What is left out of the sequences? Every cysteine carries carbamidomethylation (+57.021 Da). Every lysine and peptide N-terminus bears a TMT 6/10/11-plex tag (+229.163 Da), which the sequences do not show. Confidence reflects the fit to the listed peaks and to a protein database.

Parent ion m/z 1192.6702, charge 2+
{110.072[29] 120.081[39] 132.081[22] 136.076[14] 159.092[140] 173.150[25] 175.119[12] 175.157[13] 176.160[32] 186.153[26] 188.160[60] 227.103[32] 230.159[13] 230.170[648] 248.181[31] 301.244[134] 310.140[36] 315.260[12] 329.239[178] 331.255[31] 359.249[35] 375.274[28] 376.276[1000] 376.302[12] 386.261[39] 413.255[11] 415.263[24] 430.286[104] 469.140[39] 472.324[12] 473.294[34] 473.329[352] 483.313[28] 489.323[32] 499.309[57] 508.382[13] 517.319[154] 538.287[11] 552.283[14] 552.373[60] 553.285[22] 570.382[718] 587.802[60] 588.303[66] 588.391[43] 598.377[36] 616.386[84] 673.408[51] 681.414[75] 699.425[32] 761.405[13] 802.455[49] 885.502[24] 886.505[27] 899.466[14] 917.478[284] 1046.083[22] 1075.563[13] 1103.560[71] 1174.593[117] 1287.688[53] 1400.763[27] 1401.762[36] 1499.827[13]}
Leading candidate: VTSVGEDWAILVWEPPK (99%)
Modifications: only the fixed ones; Formula: C107[13C]8H176N22[15N]2O30; Theoretical neutral mass: 2383.3193 Da; Explained intensity: 85%; Cleavages seen: 16 of 16; Taxon: Mus musculus; Measured neutral mass: 2383.326 Da
Matched peaks: 159.092: imm. W | 227.103: int(EP) | 230.170: cleaved tag | 301.244: a1+ | 329.239: b1+ | 359.249: y1-NH3+ | 376.276: y1+ | 430.286: b2+ | 473.329: y2+ | 489.323: a3+ | 499.309: b3-H2O+ | 517.319: b3+ | 552.373: y3-H2O+ | 570.382: y3+ | 588.391: a4+ | 598.377: b4-H2O+ | 616.386: b4+ | 673.408: b5+ | 681.414: y4-H2O+ | 699.425: y4+ | 802.455: b6+ | 885.502: y5+ | 886.505: y5+ isotope | 899.466: b7-H2O+ | 917.478: b7+ | 1075.563: a8+ | 1103.560: b8+ | 1174.593: b9+ | 1287.688: b10+ | 1400.763: b11+ | 1401.762: b11+ isotope | 1499.827: b12+

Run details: The sample was sourced from Mus musculus. Recorded for this sample: strain: C57BL/6 background; material: tibialis anterior muscle; health: mixed: healthy and Duchenne muscular dystrophy models; time: 16 weeks of age; multiplexed genotypes: wild type, mdx, mdx52 (3 mice each); fraction: IEF fraction 29. Proteolysis: trypsin. Instrument: Q Exactive (fragmentation by HCD).